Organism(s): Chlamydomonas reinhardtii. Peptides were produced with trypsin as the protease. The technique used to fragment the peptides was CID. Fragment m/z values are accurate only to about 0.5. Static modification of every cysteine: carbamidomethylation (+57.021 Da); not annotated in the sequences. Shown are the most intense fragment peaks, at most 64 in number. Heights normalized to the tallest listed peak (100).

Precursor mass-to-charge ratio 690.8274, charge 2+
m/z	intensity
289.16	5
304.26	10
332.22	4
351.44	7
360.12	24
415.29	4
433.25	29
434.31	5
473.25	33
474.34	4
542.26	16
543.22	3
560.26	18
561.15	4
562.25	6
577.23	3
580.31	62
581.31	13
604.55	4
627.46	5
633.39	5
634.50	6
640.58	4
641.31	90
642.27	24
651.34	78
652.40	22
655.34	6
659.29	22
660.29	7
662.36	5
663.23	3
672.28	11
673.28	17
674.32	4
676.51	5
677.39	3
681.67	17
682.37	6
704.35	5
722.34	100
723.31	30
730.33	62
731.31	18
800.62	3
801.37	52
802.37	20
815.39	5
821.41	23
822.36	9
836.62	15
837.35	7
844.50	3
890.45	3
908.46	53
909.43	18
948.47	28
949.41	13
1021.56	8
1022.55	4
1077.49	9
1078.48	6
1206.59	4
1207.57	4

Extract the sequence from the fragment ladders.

From precursor m/z 690.8274 and charge 2+, the neutral mass comes to 1379.640 Da.

Reading the y ions from the C-terminus, with water plus a proton (19.018) as the start:
y2 304.26: +285.24 = a gap, perhaps E + R, or V + W
y3 433.25: +128.99 = E
y4 580.31: +147.06 = F
y5 651.34: +71.03 = A
y6 722.34: +71.00 = A
y7 821.41: +99.07 = V
y8 908.46: +87.05 = S
y9 1021.56: +113.10 = L/I
End of the y ladder to MH+: 359.09 = an unread stretch

Reading the b ions from the N-terminus, with a proton (1.007) as the start:
b2 289.16: +288.15 = a gap, perhaps C(+57.02) + K/Q
b3 360.12: +70.96 = A
b4 473.25: +113.13 = L/I
b5 560.26: +87.01 = S
b6 659.29: +99.03 = V
b7 730.33: +71.04 = A
b8 801.37: +71.04 = A
b9 948.47: +147.10 = F
b10 1077.49: +129.02 = E
b11 1206.59: +129.10 = E
Step from the final b ion to the whole peptide (MH+ - H2O): 156.05 = R

These steps get as far as <288.15>ALSVAAFEER, leaving the gaps open. Each L may be isoleucine.

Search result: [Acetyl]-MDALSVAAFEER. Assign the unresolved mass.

Gap 288.15 -> [Acetyl]-MD (288.078)
Its calculated mass is 1379.639 Da, and the precursor gives 1379.640.

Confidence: near certain, 99%
Annotation:
ion	m/z
y2	304.26
y3	433.25
y4	580.31
y5	651.34
y6	722.34
y7	821.41
y8	908.46
y9	1021.56
b2	289.16
b3	360.12
b4	473.25
b5	560.26
b6	659.29
b7	730.33
b8	801.37
b9	948.47
b10	1077.49
b11	1206.59
y3-H2O	415.29
y4-H2O	562.25
y5-H2O	633.39
y6-H2O	704.35
y8-H2O	890.45
b5-H2O	542.26
b6-H2O	641.31
a3	332.22
precursor-H2O 2+	681.67
y3 13C	434.31
b4 13C	474.34
b5 13C	561.15
y4 13C	581.31
b6-H2O 13C	642.27
y5 13C	652.40
b6 13C	660.29
y6 13C	723.31
b7 13C	731.31
b8 13C	802.37
y7 13C	822.36
y8 13C	909.43
b9 13C	949.41
y9 13C	1022.55
b10 13C	1078.48